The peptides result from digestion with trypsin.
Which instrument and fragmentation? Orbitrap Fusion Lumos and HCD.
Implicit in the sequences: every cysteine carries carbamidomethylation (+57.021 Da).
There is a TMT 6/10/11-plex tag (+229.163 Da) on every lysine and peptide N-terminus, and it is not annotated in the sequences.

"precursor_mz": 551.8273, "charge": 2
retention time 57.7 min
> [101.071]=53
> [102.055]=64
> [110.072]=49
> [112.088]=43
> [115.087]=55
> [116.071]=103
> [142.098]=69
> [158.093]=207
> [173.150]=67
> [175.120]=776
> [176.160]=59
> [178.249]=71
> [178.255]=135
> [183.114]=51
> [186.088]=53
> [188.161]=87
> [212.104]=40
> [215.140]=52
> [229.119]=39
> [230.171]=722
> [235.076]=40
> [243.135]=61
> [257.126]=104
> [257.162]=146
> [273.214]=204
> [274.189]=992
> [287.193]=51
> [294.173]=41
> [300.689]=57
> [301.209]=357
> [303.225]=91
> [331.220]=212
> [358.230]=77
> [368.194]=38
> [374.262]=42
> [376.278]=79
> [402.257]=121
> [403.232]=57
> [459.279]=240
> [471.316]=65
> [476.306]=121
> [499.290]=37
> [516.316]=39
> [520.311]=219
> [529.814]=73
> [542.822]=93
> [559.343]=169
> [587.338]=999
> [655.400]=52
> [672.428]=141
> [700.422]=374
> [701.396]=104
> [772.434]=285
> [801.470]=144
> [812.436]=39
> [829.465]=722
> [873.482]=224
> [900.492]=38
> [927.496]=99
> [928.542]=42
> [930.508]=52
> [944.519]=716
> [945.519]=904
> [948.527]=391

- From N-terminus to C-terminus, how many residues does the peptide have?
  Length: 8 residues.

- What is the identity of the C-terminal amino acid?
  R, that is, arginine.

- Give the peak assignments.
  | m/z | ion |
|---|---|
| 101.071 | imm. Q |
| 102.055 | imm. E |
| 112.088 | imm. R-NH3 |
| 158.093 | y1-NH3 |
| 175.120 | y1 |
| 186.088 | internal-GQ |
| 215.140 | internal-IE-CO |
| 229.119 | internal-EV |
| 230.171 | cleaved tag |
| 243.135 | internal-IE |
| 257.126 | internal-AGQ |
| 257.162 | y2-NH3 |
| 274.189 | y2 |
| 303.225 | a1 |
| 331.220 | b1 |
| 374.262 | a2 |
| 402.257 | b2 |
| 403.232 | y3 |
| 459.279 | b3 |
| 499.290 | y4-NH3 |
| 516.316 | y4 |
| 542.822 | precursor-H2O²⁺ |
| 559.343 | a4 |
| 587.338 | b4 |
| 672.428 | a5 |
| 700.422 | b5 |
| 701.396 | y6 |
| 772.434 | y7 |
| 801.470 | a6 |
| 812.436 | b6-NH3 |
| 829.465 | b6 |
| 928.542 | b7 |

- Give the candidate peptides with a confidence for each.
  TAGQIEVR
Assignment confidence: 99%